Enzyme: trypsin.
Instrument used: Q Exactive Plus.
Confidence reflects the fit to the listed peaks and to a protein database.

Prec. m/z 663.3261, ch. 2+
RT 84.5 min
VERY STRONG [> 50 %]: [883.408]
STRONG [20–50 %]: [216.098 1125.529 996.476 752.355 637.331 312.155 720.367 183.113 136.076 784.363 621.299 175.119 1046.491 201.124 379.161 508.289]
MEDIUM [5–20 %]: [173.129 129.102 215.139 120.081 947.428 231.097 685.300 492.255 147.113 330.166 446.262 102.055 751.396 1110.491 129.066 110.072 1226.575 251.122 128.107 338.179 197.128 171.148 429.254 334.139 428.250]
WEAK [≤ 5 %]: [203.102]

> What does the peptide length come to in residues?
Number of residues: 11.

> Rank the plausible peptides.
VTEIMDEAVYR (confident, 99%)

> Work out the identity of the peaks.
102.055 imm(E), 136.076 imm(Y), 173.129 a2, 175.119 y1, 183.113 b2-H2O, 201.124 b2, 203.102 internal TE-CO, 231.097 internal TE, 312.155 b3-H2O, 330.166 b3, 338.179 y2, 508.289 y4, 637.331 y5, 752.355 y6, 883.408 y7, 996.476 y8, 1125.529 y9, 1226.575 y10

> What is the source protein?
Erythrocyte membrane associated protein 1 (PBANKA_0836800, A0A509AJ70), residues 104 to 114.